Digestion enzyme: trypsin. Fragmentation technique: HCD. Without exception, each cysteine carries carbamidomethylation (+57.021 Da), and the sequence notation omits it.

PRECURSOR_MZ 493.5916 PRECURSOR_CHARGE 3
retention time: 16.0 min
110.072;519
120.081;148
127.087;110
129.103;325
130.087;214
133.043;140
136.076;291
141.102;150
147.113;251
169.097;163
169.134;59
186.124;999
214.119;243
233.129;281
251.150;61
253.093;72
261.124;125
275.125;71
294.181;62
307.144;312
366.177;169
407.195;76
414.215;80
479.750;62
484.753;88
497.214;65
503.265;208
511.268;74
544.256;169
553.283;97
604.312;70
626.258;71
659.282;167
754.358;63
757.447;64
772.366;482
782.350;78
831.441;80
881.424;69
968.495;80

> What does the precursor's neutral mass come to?
Applying (m/z − 1.00728) × 3 yields 1477.753 Da.

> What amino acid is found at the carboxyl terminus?
It is lysine (K).

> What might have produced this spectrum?
* PYIHHVQTPVCK (very high)

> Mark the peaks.
110.072: immonium H
129.103: y1-H2O
307.144: y2
136.076: immonium Y
233.129: a2
147.113: y1
130.087: y1-NH3
503.265: y4
133.043: immonium C(cam)
261.124: b2
553.283: y9^2+
484.753: y8^2+
414.215: YIH internal
831.441: y7
968.495: y8
511.268: b4
604.312: y5
479.750: b8-H2O^2+

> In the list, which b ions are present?
b2 and b4.